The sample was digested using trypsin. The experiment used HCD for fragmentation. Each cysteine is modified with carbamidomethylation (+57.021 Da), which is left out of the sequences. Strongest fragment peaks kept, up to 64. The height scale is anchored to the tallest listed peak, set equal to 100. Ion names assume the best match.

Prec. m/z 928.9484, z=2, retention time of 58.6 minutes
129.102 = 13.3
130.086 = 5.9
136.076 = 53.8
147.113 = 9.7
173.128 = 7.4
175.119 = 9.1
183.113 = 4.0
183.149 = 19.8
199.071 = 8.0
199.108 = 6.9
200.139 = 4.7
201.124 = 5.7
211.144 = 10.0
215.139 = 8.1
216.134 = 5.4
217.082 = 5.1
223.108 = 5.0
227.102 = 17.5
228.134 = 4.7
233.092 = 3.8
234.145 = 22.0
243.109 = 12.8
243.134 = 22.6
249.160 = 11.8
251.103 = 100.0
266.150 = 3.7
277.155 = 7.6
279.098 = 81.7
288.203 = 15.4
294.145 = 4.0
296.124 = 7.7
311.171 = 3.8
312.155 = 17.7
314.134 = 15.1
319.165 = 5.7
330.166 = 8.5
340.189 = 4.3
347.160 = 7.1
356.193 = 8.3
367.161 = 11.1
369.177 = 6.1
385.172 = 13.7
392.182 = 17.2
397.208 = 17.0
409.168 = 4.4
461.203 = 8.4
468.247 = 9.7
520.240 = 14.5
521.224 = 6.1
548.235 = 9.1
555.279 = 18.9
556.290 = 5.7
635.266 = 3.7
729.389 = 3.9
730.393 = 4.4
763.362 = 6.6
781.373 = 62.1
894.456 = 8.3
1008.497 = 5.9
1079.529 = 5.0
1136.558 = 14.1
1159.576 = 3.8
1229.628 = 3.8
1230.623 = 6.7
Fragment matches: 129.102 is y1-H2O, 130.086 is y1-NH3, 136.076 is imm Y, 147.113 is y1, 173.128 is int SL-CO, 183.113 is int SL-H2O, 183.149 is int LP-CO, 199.071 is int ES-H2O, 199.108 is int PE-CO, 200.139 is int NL-CO, 201.124 is int SL, 211.144 is int LP, 215.139 is int LE-CO, 216.134 is y2-H2O, 217.082 is int ES, 227.102 is int PE, 228.134 is int NL, 234.145 is y2, 243.109 is int GAN, 243.134 is int LE, 249.160 is int YL-CO, 251.103 is a2, 277.155 is int YL, 279.098 is b2, 296.124 is int PES-H2O, 312.155 is int LES-H2O, 314.134 is int PES, 330.166 is int LES, 340.189 is int LPE, 356.193 is int LGAN, 385.172 is int PESA, 392.182 is b3, 397.208 is y3, 468.247 is y4, 521.224 is b4, 548.235 is int PESAY, 555.279 is y5, 635.266 is int PESAYS, 763.362 is y7-H2O, 781.373 is y7, 894.456 is y8, 1008.497 is y9, 1079.529 is y10, 1136.558 is y11
Match: DYLESLGANLPESAYSK, firm, 99%
Calculated mass: 1855.8840 Da | Error: -0.9 ppm | Backbone bonds with an ion: 13 of 16 | Measured neutral mass: 1855.882 Da | Order not shown by the fragments: D1-Y2, S5-L6, P11-E12